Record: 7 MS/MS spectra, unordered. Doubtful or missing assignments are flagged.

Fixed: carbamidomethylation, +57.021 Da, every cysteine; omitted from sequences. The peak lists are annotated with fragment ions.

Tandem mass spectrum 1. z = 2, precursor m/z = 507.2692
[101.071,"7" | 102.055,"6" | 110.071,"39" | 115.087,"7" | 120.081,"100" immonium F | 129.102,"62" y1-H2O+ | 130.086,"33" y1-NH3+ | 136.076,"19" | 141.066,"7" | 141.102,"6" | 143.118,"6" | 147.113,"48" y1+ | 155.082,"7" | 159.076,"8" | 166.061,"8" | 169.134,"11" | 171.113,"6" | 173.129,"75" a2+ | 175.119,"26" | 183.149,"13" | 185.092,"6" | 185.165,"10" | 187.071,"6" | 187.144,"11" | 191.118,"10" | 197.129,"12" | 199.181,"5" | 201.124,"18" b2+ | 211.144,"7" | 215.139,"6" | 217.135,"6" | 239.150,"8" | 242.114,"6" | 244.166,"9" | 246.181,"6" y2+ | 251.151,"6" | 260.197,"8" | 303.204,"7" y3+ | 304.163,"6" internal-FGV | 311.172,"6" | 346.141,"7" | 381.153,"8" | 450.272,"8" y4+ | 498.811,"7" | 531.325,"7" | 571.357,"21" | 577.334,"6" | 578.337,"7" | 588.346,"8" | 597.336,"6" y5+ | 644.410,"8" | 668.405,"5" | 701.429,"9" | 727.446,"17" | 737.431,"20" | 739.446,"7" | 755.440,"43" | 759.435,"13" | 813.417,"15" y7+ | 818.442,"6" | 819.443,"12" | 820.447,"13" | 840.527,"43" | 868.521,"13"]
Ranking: {"SIDTFFGVK": "99%"}
Molecular formula: C48H72N10O14
Calculated monoisotopic mass: 1012.5229 Da
Share of listed intensity explained: 40%
Bond coverage: 6 of 8
From protein: Ribonuclease H2 subunit B (RNASEH2B, Q5TBB1)
Neutral mass: 1012.524 Da
Residues whose order the peaks leave open: S1-I2, D3-T4

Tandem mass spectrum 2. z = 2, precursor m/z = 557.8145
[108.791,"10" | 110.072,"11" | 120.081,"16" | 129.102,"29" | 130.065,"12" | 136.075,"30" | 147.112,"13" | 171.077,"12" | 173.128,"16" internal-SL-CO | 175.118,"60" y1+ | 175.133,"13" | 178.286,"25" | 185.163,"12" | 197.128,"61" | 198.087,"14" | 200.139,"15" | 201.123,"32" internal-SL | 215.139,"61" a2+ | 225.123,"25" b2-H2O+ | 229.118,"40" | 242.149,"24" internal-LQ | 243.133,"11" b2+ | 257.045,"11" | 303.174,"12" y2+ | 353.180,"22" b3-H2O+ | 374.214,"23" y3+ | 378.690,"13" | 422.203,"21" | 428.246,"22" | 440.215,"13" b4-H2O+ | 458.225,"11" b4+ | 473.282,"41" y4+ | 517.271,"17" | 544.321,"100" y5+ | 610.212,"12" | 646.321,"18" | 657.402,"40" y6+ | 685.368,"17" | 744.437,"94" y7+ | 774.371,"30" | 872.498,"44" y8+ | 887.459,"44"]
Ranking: {"ELQSLAVAQR": "99%"}
Molecular formula: C47H83N15O16
Calculated monoisotopic mass: 1113.6142 Da
Share of listed intensity explained: 55%
Bond coverage: 8 of 9
From protein: Transmembrane channel-like protein 6 (TMC6, Q7Z403)
Neutral mass: 1113.614 Da
Residues whose order the peaks leave open: E1-L2

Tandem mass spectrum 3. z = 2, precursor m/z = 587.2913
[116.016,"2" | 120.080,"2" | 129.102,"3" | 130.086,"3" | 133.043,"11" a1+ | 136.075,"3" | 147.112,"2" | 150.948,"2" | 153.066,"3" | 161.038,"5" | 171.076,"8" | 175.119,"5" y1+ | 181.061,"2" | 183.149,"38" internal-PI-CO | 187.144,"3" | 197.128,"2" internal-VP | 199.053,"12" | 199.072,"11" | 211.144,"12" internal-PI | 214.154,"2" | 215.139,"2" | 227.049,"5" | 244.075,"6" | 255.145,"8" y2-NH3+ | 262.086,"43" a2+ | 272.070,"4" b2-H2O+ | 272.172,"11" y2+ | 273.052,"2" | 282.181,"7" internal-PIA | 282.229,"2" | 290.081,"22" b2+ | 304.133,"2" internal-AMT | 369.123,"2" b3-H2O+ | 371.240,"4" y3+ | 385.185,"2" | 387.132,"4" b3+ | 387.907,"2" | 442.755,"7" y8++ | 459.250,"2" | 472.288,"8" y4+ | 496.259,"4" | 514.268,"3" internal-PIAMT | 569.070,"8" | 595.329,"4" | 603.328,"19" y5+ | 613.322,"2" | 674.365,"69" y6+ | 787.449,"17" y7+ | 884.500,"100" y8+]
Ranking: {"CEPIAMTVPR": "99%"}
Molecular formula: C49H84N14O15S2
Calculated monoisotopic mass: 1172.5682 Da
Share of listed intensity explained: 79%
Bond coverage: 8 of 9
From protein: Coronin-1A (CORO1A, P31146)
Neutral mass: 1172.568 Da
Residues whose order the peaks leave open: C1-E2

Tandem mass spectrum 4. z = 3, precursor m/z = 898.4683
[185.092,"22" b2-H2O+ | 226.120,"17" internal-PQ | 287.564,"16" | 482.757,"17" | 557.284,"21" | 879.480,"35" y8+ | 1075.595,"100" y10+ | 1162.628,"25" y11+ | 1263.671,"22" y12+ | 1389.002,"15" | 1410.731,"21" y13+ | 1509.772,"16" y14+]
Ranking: {"TTPSATSLPQTVVM(+15.99)TSPVTLTSQTTK": "60%", "another sequence or form": "40%"}
Neutral mass: 2692.383 Da

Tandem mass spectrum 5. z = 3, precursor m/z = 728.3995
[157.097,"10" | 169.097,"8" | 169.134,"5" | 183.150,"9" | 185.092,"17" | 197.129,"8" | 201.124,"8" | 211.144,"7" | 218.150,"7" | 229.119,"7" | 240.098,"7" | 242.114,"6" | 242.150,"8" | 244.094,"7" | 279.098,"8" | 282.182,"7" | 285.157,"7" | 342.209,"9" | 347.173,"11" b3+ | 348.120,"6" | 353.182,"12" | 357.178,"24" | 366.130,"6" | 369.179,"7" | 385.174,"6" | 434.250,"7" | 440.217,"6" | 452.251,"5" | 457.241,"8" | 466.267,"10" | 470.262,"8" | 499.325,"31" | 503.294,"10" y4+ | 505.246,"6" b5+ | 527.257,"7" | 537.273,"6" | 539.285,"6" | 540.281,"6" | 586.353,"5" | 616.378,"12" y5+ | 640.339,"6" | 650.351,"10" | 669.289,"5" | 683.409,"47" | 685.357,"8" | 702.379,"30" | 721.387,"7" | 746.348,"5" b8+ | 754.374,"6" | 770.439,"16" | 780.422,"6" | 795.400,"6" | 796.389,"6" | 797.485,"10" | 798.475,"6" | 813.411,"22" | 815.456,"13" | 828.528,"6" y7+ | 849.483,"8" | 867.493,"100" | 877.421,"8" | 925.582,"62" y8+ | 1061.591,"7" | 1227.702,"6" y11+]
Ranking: {"FAQSAPGSPLSSQPVLITVQR": "90%"}
Molecular formula: C97H159N27O30
Calculated monoisotopic mass: 2182.1746 Da
Share of listed intensity explained: 15%
Bond coverage: 8 of 20
From protein: Forkhead box protein K2 (FOXK2, Q01167)
Neutral mass: 2182.177 Da
Residues whose order the peaks leave open: F1-Q3, S4-A5, P6-S8, P9-L10, S11-Q13, V15-L16, T18-R21

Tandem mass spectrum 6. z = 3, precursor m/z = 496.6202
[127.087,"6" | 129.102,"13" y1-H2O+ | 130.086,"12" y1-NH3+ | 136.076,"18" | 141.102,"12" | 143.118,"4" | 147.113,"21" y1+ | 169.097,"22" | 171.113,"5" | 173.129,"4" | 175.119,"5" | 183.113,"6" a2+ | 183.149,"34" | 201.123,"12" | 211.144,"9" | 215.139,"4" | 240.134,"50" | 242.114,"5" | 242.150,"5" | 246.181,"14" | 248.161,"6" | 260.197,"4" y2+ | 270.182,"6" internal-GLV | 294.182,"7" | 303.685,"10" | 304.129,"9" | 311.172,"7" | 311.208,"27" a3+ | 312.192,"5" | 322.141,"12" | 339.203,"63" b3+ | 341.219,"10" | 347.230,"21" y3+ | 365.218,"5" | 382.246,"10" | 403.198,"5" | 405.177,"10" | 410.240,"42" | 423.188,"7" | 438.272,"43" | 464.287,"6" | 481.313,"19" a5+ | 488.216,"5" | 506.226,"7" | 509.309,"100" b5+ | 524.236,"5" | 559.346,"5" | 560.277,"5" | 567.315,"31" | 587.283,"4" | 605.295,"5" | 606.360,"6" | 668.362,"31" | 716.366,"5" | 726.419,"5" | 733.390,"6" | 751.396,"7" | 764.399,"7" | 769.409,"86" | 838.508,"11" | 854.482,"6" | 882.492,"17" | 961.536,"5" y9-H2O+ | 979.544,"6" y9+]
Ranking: {"(-17.03)-QVKIGDFGLVTSLK": "70%", "another sequence or form": "30%"}
Neutral mass: 1486.839 Da

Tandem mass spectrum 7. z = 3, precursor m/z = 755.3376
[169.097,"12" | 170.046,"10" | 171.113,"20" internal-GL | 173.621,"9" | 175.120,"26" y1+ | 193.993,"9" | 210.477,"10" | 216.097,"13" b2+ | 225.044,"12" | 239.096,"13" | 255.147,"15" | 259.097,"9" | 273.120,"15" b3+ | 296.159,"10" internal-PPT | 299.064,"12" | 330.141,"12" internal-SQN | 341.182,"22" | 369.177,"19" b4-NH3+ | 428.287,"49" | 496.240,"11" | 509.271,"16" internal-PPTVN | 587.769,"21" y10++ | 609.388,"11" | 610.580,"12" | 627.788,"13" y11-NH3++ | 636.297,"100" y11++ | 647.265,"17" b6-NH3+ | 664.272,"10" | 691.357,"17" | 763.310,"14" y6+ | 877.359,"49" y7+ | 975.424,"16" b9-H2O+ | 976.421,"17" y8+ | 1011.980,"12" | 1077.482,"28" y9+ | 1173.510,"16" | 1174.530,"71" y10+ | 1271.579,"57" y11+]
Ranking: {"QSGLYDSQNPPTVNNCAQDR": "90%"}
Molecular formula: C91H142N30O36S
Calculated monoisotopic mass: 2262.9924 Da
Share of listed intensity explained: 66%
Bond coverage: 9 of 19
From protein: Formin-binding protein 1 (FNBP1, Q96RU3)
Neutral mass: 2262.991 Da
Residues whose order the peaks leave open: Q1-S2, L4-N9, N15-D19

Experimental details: In terms of species, the sample is from Homo sapiens. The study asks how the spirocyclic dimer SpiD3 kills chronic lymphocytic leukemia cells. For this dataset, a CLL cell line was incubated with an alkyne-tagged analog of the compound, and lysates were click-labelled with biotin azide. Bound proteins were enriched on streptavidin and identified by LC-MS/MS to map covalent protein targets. Sample conditions: strain: OSU-CLL; material: cells; treatment: alkyne-tagged analog 19; time: 2 h; extract: click-chemistry biotin azide streptavidin pull-down, tryptic digest. Digest: trypsin. Mass spectrometer Orbitrap Fusion Lumos, fragmentation HCD.